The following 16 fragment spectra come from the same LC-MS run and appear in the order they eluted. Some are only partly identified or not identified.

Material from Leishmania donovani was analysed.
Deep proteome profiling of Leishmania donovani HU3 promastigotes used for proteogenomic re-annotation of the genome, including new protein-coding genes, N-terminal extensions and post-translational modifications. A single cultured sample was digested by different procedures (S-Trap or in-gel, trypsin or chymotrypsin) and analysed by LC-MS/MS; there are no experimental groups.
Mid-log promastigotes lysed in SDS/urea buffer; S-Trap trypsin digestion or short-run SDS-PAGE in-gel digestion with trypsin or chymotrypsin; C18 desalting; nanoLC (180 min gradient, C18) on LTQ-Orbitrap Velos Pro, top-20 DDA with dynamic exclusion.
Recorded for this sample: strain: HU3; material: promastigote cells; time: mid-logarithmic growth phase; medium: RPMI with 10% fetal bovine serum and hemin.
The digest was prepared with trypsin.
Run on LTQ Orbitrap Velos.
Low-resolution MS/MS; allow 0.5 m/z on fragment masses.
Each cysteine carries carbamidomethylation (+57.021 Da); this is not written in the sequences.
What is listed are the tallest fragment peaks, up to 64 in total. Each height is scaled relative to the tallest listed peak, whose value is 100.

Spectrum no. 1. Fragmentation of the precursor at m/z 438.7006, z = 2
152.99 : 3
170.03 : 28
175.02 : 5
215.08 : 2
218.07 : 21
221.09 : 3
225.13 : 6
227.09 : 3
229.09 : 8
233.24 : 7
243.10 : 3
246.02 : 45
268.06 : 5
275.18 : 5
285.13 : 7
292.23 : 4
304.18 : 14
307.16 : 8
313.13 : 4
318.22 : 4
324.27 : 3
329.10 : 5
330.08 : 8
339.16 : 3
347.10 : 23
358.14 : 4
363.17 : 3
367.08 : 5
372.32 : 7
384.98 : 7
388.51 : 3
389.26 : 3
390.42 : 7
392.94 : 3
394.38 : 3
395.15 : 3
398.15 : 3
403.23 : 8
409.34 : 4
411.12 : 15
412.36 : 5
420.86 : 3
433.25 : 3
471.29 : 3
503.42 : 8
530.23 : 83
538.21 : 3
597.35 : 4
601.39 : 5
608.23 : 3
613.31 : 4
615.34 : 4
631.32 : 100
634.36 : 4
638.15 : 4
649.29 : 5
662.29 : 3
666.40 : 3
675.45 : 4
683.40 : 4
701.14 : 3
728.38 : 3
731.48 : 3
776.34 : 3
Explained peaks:
mz,ion
631.32,y5
530.23,y4
246.02,b2
347.10,b3
218.07,a2
304.18,y2
330.08,b3-NH3
229.09,b2-NH3
175.02,y1
329.10,b3-H2O
613.31,y5-H2O
433.25,y3
Call: NMTPEER - probable
Modified residues: none | Monoisotopic mass: 875.3807 Da | Error: +6.8 ppm | Share of listed intensity explained: 56% | Residues whose order the peaks leave open: N1-M2

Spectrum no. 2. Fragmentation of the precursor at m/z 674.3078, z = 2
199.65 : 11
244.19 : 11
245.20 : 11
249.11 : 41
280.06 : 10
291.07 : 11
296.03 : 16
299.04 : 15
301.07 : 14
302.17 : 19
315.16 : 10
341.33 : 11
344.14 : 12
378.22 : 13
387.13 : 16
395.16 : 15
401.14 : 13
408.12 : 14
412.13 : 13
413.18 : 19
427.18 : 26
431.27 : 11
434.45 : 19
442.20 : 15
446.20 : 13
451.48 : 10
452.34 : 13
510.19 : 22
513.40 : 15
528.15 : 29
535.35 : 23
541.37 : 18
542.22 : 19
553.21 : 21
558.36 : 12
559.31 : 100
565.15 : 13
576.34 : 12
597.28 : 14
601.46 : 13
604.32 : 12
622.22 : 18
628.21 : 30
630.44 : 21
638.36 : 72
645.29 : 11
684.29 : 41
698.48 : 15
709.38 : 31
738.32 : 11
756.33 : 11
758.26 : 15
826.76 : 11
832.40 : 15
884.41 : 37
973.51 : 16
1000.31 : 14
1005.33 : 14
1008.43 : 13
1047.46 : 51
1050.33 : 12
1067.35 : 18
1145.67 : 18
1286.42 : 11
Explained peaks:
mz,ion
1047.46,y9
884.41,y8
535.35,b4
434.45,y4
698.48,b5
301.07,b2
446.20,b3-H2O
315.16,y3-H2O
Call: HYYAYTDTTGR - likely

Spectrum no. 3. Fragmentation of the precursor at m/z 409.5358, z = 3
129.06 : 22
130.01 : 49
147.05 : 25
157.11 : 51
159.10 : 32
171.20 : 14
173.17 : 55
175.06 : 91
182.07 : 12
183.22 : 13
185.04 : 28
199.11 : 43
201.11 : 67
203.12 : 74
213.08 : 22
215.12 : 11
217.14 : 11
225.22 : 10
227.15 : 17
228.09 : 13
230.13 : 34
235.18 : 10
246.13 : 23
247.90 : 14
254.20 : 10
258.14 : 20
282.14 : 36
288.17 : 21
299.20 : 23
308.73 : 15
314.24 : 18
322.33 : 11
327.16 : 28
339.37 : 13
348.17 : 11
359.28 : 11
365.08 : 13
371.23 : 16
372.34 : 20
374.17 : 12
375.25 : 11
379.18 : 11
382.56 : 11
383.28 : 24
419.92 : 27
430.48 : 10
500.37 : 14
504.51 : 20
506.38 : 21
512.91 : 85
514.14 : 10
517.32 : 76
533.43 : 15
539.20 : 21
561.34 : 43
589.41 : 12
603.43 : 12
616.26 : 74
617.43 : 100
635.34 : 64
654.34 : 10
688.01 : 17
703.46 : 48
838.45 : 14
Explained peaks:
mz,ion
175.06,a2
512.91,y8^2
203.12,b2
159.10,immonium W
185.04,b2-H2O
419.92,y7^2
147.05,y1
383.28,y3
246.13,y2
129.06,y1-H2O
371.23,y6^2 or b3-H2O
838.45,y7
Call: TTWPDDQHVK - likely

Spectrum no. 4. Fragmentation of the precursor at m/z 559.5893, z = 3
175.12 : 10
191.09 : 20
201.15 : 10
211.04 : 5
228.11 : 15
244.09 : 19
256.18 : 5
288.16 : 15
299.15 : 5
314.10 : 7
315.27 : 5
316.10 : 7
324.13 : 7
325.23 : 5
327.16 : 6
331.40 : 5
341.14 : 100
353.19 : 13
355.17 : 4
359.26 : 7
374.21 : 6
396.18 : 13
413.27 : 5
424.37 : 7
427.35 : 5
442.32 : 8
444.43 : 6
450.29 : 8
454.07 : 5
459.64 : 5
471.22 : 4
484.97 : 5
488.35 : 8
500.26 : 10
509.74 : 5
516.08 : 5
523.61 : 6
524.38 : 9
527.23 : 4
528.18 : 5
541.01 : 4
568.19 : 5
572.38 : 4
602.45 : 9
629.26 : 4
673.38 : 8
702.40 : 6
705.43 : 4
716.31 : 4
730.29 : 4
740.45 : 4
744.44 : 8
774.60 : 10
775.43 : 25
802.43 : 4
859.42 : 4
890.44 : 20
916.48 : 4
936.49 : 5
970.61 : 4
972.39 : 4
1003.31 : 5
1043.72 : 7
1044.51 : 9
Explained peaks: none made
Call: not identified

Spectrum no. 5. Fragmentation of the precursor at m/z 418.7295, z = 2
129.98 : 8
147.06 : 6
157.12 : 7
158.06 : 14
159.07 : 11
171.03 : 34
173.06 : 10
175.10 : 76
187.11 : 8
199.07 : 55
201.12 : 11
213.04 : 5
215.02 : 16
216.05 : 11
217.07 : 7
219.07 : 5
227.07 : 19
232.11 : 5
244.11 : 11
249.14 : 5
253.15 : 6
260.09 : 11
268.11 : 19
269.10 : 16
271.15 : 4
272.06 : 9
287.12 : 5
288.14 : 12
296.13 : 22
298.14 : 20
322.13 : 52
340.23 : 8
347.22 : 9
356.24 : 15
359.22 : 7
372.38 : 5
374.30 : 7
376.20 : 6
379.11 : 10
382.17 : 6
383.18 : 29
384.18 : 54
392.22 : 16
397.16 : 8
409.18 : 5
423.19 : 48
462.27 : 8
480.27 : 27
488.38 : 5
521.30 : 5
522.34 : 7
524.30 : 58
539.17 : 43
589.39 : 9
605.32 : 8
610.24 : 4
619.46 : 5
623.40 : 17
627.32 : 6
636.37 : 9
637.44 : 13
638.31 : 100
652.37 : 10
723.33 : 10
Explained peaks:
mz,ion
638.31,y5
175.10,y1
199.07,b2
539.17,y4
171.03,a2
298.14,b3
392.22,y3
158.06,y1-NH3
605.32,b5
157.12,y1-H2O
232.11,y2
Call: VVVFCGR - likely

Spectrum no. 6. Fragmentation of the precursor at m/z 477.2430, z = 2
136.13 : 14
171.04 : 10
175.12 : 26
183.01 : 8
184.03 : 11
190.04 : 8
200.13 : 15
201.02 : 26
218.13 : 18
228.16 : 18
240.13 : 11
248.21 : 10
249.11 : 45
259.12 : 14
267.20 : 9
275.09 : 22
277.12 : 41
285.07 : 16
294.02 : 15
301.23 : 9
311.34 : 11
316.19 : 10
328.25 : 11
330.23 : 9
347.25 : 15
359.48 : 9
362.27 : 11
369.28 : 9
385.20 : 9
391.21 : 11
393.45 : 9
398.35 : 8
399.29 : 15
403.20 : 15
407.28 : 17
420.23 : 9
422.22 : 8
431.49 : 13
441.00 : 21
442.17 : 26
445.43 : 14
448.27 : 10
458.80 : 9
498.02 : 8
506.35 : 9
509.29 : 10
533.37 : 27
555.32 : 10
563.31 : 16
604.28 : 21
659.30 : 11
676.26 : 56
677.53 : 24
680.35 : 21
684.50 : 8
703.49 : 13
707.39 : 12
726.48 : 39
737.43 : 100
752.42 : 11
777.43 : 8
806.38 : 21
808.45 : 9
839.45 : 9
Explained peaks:
mz,ion
726.48,y6
175.12,y1
228.16,b2
563.31,y5
200.13,a2
136.13,immonium Y
391.21,b3
448.27,y4
506.35,b4
839.45,y7
Call: NLYDSVSR - likely

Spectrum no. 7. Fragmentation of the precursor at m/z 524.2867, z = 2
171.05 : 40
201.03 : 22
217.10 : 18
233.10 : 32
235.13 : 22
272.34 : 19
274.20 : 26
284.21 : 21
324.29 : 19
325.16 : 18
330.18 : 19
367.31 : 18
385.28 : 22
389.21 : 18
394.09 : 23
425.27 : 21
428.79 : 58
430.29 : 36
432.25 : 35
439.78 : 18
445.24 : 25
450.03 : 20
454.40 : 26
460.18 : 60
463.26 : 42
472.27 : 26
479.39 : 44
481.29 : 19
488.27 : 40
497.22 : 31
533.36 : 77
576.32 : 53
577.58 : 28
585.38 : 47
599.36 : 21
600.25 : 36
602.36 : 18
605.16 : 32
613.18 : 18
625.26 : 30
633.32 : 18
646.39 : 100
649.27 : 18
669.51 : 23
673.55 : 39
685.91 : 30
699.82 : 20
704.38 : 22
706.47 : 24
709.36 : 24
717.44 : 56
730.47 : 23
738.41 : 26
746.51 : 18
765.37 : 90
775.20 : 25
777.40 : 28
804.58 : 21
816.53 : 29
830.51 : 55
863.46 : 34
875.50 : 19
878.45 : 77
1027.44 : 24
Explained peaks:
mz,ion
646.39,b7
576.32,y6
673.55,y7
816.53,b9
472.27,b5
454.40,b5-H2O
730.47,y8
385.28,y4-NH3
201.03,b2-H2O
Call: FAVGPSSVAGR - possible

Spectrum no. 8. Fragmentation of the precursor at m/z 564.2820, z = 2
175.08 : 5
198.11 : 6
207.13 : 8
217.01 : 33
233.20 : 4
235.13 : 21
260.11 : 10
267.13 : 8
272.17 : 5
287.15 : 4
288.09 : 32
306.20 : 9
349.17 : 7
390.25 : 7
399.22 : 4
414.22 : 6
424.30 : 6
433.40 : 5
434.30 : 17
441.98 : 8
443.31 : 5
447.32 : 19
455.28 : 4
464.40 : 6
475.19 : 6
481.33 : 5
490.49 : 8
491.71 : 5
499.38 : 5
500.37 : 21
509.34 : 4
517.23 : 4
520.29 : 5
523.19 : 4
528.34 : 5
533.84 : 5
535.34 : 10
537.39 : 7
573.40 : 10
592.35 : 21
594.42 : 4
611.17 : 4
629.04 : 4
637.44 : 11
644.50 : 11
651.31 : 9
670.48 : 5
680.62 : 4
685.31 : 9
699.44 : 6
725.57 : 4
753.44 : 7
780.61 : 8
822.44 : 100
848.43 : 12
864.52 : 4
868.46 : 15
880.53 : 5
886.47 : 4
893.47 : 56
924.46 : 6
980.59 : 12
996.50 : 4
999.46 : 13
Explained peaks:
mz,ion
822.44,y7
893.47,y8
217.01,b2-H2O
288.09,b3-H2O
235.13,b2
447.32,y8^2
980.59,y9
260.11,y2-H2O
306.20,b3
207.13,a2
349.17,y3
517.23,b5
Call: FSAPNYVAMK - probable
Modified residues: none | Monoisotopic mass: 1126.5481 Da | Error: +1.2 ppm | Share of listed intensity explained: 46% | Residues whose order the peaks leave open: P4-N5, Y6-V7, A8-K10

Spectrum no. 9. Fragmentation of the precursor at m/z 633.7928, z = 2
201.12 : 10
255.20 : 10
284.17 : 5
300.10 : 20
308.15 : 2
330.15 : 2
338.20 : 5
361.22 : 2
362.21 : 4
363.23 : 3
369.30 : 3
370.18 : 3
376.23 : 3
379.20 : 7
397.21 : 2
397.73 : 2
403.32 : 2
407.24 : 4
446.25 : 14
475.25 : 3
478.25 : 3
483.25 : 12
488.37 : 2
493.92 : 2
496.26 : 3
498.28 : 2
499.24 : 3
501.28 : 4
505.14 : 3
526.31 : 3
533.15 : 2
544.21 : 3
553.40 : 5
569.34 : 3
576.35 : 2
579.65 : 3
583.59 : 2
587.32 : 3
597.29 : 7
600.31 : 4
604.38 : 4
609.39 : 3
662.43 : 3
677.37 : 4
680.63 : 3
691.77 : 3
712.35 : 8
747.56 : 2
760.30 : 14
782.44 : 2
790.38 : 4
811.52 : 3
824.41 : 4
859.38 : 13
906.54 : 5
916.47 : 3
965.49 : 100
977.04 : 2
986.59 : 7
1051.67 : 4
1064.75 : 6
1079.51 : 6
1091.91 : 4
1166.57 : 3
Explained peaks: none made
Call: no reliable match

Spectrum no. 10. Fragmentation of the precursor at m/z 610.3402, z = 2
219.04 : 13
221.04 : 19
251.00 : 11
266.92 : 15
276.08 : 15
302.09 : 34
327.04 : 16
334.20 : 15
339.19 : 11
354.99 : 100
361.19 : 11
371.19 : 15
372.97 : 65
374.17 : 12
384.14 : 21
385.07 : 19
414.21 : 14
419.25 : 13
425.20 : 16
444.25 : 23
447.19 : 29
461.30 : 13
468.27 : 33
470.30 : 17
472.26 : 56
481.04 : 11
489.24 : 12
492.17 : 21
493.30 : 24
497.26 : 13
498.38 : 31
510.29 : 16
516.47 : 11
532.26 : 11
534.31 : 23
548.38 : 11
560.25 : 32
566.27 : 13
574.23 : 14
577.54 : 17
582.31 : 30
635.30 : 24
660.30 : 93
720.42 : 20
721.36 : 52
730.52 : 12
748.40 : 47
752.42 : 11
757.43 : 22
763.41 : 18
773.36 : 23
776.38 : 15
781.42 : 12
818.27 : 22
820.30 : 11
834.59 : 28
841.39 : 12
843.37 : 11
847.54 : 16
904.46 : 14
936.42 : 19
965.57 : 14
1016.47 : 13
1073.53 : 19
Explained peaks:
mz,ion
372.97,b3
472.26,b4
748.40,y6
302.09,b2
635.30,y5
534.31,y4
444.25,a4
936.42,b8
1073.53,b9
847.54,y7
Call: [+42.0106]-MQAVLTHIHK - probable
Modified residues: acetylation on the N-terminus | Monoisotopic mass: 1218.6543 Da | Error: +9.4 ppm | Share of listed intensity explained: 23% | Residues whose order the peaks leave open: M1-Q2, H7-I8

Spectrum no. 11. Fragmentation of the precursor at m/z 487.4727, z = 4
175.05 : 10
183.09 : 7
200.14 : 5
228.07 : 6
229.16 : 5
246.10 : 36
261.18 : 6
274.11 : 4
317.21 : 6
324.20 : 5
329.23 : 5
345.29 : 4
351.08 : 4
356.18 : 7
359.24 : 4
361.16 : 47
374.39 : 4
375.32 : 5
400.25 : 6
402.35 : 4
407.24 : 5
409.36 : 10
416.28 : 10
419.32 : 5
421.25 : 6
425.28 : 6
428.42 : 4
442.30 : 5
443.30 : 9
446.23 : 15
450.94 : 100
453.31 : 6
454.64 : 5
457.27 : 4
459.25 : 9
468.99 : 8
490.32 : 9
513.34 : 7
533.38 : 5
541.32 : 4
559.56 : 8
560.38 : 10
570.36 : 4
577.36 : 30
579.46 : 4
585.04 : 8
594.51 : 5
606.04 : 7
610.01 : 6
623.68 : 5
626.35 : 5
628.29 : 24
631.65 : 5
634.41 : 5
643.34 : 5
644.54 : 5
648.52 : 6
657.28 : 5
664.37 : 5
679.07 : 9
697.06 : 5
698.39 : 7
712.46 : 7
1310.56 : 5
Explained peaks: none made
Call: unassigned

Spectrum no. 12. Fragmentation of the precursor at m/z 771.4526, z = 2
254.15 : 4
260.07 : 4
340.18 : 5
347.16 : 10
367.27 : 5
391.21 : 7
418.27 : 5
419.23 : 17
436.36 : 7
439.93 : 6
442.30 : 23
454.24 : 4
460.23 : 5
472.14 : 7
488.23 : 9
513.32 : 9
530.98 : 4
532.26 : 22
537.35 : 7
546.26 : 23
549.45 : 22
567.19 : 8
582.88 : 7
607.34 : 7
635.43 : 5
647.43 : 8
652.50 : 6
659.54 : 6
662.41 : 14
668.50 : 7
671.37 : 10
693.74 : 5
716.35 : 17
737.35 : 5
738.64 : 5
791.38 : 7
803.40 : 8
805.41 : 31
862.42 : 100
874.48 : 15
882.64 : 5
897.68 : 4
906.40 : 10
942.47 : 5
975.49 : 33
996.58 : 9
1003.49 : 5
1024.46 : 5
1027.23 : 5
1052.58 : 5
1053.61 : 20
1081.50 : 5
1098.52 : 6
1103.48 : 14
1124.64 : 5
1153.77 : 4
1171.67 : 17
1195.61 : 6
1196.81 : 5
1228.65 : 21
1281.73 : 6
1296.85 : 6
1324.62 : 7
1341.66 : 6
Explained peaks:
mz,ion
546.26,y6
1053.61,b12
716.35,y8
874.48,y10
1103.48,y13
347.16,y3
996.58,b11
803.40,y9
472.14,y5-NH3
668.50,b7
1195.61,b14
1296.85,b15
418.27,y4
340.18,b3
1124.64,b13
Call: LILVTGAASGLGAATAR - probable; else LSIGPVLGGTTSAQLK - unlikely
The evidence is split between these peptides.
Modified residues: none | Monoisotopic mass: 1540.8937 Da | Error: -2.0 ppm | Share of listed intensity explained: 23% | Residues whose order the peaks leave open: T5-A7, G10-L11, A16-R17

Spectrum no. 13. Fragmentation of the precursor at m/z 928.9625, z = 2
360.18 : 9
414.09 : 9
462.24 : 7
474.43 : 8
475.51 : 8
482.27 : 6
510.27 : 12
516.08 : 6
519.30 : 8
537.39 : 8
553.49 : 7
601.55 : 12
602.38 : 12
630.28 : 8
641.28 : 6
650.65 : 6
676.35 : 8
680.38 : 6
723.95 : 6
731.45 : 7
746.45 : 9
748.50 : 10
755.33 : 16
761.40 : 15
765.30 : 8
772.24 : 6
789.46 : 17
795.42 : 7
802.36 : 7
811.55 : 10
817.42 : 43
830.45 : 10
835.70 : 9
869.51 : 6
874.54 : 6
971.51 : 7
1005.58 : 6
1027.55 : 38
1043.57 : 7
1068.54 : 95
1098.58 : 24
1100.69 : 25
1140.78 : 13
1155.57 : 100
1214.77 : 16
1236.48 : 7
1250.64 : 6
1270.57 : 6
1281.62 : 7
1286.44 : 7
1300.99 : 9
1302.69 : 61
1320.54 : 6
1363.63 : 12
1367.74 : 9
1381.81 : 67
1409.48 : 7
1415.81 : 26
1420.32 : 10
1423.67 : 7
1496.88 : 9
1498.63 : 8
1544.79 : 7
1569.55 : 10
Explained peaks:
mz,ion
1155.57,y10
1302.69,y11
1027.55,y8
1415.81,y12
1098.58,y9
602.38,y5
830.45,b9
748.50,y6-NH3
765.30,y6
537.39,b6-H2O
731.45,a8
1544.79,y13
802.36,a9
Call: GPASELFGADFYTNVLR - probable
Modified residues: none | Monoisotopic mass: 1855.9105 Da | Error: -0.0 ppm | Share of listed intensity explained: 34% | Residues whose order the peaks leave open: G1-S4, D10-F11, T13-R17

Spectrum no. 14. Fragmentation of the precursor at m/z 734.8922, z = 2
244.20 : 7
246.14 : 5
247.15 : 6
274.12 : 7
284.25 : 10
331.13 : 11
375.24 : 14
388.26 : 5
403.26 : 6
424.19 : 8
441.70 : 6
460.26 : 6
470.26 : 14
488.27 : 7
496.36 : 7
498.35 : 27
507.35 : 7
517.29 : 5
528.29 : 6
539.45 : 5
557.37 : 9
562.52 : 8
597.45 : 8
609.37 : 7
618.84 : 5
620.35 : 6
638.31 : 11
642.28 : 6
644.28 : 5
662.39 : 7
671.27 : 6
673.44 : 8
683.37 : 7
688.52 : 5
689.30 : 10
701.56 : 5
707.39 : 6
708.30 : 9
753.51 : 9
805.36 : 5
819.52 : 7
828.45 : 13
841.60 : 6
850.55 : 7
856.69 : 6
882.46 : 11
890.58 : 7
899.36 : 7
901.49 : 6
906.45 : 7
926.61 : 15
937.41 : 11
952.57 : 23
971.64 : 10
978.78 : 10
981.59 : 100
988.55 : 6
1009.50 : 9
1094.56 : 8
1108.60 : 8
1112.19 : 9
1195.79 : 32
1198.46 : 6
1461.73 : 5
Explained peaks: none made
Call: unknown

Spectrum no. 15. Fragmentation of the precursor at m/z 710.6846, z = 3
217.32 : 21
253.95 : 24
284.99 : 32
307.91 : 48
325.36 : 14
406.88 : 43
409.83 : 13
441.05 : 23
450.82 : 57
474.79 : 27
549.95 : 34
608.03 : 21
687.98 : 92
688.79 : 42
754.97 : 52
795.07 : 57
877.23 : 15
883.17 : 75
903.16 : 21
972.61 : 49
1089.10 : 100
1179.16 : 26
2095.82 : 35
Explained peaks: none made
Call: no reliable match

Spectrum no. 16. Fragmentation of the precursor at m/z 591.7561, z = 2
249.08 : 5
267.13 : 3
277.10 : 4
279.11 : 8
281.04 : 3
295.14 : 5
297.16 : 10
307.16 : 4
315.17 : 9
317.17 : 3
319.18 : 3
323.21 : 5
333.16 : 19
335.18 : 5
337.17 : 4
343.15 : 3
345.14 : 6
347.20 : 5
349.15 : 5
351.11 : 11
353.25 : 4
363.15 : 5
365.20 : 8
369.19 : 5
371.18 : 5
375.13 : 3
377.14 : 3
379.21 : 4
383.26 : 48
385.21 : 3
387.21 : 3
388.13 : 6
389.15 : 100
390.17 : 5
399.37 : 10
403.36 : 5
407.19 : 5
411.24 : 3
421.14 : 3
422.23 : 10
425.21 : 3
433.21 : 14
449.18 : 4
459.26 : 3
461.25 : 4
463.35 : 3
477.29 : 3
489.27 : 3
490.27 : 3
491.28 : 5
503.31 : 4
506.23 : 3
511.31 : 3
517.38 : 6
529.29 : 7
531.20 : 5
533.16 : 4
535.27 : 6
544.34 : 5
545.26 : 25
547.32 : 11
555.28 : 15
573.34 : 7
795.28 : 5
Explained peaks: none made
Call: unknown